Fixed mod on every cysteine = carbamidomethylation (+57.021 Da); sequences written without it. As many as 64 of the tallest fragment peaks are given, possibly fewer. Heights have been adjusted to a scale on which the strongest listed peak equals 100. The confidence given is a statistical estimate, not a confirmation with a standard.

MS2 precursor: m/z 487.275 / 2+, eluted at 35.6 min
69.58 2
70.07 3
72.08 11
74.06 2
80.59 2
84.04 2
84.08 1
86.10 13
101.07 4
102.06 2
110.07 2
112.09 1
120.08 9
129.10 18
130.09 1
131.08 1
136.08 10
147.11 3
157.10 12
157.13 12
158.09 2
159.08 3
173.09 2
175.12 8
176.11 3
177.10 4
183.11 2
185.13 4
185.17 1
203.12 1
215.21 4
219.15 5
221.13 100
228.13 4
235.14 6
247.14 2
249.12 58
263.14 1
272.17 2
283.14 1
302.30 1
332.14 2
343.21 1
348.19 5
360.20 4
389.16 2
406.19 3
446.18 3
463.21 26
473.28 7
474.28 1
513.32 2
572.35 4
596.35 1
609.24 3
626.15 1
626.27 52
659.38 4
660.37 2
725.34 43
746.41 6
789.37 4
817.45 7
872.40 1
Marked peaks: 175.12 -> y1 +R; 360.20 -> y3 +AN; 473.28 -> y4 +L; 572.35 -> y5 +V; 659.38 -> y6 +S; 746.41 -> y7 +S; 817.45 -> y8 +A; 157.10 -> b2 +GV; 228.13 -> b3 +A; 158.09 -> y1-17; 596.35 -> b7-18; 129.10 -> a2; 72.08 -> immonium V; 86.10 -> immonium L/I; 112.09 -> immonium R-17
Sequences that fit:
1. GVASSVLANR (confidence 99%)
PTMs: none
Chemical formula: C40H72N14O14
Theoretical neutral mass: 972.5352 Da
Cleavages seen: 7 of 9

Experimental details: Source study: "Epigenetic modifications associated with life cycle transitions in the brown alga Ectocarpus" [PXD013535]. Source species: Ectocarpus siliculosus. The sample: strain: Ec32; material: histones from isolated nuclei; extract: acid-extracted histones, SDS-PAGE gel band, protease digest. Peptides were generated by digestion with trypsin. MS2 spectra: HCD, acquired on Q Exactive HF-X.